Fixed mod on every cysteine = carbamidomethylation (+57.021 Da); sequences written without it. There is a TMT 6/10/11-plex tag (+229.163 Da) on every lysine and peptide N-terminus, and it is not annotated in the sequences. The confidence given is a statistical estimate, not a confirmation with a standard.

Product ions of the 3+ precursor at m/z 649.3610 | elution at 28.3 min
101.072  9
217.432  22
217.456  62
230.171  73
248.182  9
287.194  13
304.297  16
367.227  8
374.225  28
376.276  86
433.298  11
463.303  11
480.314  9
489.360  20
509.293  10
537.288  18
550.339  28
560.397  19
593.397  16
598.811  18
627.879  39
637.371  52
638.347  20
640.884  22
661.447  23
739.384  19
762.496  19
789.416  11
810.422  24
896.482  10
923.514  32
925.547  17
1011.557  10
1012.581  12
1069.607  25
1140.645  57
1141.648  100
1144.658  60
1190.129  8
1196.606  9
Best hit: HLLSTDDQGLSSSK - confident
PTMs: only the fixed ones
Chemical formula: C77[13C]8H142N20[15N]2O29
Matched intensity: 30%
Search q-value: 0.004
Precursor neutral mass: 1945.061 Da
Order taken from the database: S4-G9
Interpreted peaks: 101.07 Q immonium, 230.17 intact tag, 367.23 b1+, 376.28 y1+, 463.30 y2+, 480.31 b2+, 550.34 y3+, 593.40 b3+, 598.81 b9++, 637.37 y4+, 1196.61 b9+
Probable second peptide in the scan: GSYTTALK [z=2] - 374.23 b2+, 489.36 y2+, 537.29 b3+, 560.40 y3+, 661.45 y4+, 739.38 b5+, 762.50 y5+, 810.42 b6+, 1012.58 y7+

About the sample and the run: Material from Rattus norvegicus was analysed. The sample: material: adenohypophysis; multiplexed conditions: negative control and GnRH (gonadorelin) treated. Proteins were subjected to digestion with trypsin. Mass spectrometer Q Exactive HF, fragmentation HCD.